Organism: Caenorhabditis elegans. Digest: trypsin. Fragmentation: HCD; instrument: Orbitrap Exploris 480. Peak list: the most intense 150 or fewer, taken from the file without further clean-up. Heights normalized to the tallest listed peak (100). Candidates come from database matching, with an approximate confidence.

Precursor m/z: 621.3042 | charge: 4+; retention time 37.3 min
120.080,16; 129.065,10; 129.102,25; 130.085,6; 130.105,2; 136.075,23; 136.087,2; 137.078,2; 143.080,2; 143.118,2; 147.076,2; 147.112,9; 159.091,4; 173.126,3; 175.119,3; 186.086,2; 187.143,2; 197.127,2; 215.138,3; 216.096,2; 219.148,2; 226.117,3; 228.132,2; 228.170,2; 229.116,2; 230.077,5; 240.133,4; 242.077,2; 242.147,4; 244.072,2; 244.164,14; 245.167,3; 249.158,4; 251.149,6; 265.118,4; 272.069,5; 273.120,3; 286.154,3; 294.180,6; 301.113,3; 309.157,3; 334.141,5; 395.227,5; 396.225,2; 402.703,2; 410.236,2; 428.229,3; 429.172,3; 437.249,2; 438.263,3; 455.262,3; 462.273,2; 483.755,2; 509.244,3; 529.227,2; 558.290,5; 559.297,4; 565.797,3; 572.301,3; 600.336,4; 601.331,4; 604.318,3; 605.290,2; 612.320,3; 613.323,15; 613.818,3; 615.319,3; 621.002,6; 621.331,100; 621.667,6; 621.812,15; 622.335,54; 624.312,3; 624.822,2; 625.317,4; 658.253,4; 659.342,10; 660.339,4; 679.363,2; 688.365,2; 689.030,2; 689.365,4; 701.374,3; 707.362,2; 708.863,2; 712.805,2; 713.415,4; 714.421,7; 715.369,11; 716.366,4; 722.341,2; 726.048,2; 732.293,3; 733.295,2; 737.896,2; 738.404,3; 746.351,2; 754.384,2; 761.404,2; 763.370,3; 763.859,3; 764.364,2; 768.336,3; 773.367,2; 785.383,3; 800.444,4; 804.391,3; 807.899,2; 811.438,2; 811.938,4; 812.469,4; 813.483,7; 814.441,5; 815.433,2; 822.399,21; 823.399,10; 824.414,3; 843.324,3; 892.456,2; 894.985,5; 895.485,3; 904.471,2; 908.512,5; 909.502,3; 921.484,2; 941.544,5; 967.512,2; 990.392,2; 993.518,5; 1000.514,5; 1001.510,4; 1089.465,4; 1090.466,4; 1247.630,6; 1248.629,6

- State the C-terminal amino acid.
  K = lysine.

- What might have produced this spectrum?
  1) EC(cam)EKEGQFVKPQTVYTYTFK | 99%

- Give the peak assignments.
  120.080	imm F
129.102	y1-H2O
130.085	y1-NH3
130.105	y1-H2O M+1
136.075	imm Y
137.078	imm Y M+1
147.112	y1
272.069	b2-H2O
294.180	y2
395.227	y3
402.703	y6-H2O++
455.262	int KPQT
529.227	int YTYT
558.290	y4
559.297	y4 M+1
615.319	y10-H2O++
624.312	y10++
658.253	b5-H2O
659.342	y5
679.363	y11-H2O++
688.365	y11++
722.341	b12-NH3++
737.896	y12++
738.404	y12++ M+1
804.391	y6-H2O
811.438	y13++
811.938	y13++ M+1
822.399	y6
823.399	y6 M+1
843.324	b7-H2O
921.484	y7
990.392	b8-H2O
1089.465	b9-H2O
1090.466	b9-H2O M+1
1247.630	y10
1248.629	y10 M+1